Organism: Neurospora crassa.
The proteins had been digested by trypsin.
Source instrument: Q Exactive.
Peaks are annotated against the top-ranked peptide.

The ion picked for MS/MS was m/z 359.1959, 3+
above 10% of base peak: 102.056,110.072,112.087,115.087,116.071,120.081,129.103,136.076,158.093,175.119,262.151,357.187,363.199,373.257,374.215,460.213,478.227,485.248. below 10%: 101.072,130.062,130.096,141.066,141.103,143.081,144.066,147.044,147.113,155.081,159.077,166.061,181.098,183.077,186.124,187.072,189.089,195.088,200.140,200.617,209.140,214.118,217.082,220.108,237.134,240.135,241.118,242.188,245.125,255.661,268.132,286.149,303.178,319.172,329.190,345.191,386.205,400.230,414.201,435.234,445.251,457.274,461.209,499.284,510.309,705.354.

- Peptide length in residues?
  It has 10 residues.

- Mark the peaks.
  175.119 = y1; 262.151 = y2; 363.199 = y3; 478.227 = y4; 705.354 = y7; 242.188 = b2; 499.284 = b5; 158.093 = y1-NH3; 245.125 = y2-NH3; 345.191 = y3-H2O; 460.213 = y4-H2O; 386.205 = int(KEAG); 102.056 = immonium E; 112.087 = immonium R-NH3

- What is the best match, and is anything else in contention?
  1) LKEAGVDTSR (confidence 98%)